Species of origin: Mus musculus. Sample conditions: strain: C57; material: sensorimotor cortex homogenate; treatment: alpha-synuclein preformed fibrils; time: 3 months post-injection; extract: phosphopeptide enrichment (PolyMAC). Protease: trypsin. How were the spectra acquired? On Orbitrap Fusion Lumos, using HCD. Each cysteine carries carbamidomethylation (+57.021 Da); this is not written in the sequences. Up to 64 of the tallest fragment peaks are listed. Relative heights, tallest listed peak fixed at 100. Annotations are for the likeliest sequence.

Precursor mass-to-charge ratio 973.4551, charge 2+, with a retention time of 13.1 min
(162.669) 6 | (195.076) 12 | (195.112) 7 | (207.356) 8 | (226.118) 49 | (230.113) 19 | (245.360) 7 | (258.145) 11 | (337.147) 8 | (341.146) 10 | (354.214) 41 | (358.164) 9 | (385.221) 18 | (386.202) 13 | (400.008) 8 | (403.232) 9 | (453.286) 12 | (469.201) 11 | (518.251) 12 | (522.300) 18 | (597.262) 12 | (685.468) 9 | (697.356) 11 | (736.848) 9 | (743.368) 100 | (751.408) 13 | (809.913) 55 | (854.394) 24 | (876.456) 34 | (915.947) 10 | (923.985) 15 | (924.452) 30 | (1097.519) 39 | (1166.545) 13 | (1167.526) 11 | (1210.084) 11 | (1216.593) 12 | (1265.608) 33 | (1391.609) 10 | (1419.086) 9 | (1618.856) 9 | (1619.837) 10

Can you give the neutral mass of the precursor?
The expression (m/z − 1.00728) × 2 evaluates to 1944.896 Da.

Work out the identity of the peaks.
ion	m/z
internal QP	226.118
b2	230.113
y2-NH3	258.145
internal PQD	341.146
internal PQK	354.214
y3-H2O	385.221
y3-NH3	386.202
y3	403.232
internal QPQD	469.201
y4	518.251
internal PQDQQ	597.262
y12-H3PO4²⁺	697.356
y6	743.368
b7-H3PO4	751.408
y14-H3PO4²⁺	809.913
y7-NH3	854.394
parent-H3PO4²⁺	924.452
y9	1097.519
y10-H3PO4	1166.545
y11-H3PO4	1265.608

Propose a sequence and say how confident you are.
TQPQKVS(ph)PEQPQDQQK
Chance of being right: 99%

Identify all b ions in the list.
b2.

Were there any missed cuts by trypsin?
Missed sites: 1, after K5.

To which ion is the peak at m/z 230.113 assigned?
What appears at m/z 230.113 is b2, namely the first 2 residues (TQ), charge 1+.

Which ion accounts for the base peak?
Ion: y6. m/z: 743.368. Corresponds to the last 6 residues (PQDQQK), charge 1+.